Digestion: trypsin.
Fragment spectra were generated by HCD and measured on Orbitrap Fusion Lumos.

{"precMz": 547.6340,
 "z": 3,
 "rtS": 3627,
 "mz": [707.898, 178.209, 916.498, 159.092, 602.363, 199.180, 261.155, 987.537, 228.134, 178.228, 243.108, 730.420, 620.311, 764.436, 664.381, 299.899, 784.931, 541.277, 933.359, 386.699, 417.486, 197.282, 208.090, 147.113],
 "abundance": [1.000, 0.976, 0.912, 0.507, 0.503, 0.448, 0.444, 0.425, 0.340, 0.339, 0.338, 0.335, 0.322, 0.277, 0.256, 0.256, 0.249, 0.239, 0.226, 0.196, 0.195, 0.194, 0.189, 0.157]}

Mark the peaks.
147.11: y1, 159.09: immonium W, 228.13: int(LN), 243.11: b2, 261.16: y2, 541.28: b5, 602.36: y4, 664.38: y10++, 730.42: y5, 916.50: y6, 987.54: y7

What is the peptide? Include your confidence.
NQALNIAWQK[GG]VNK (98%)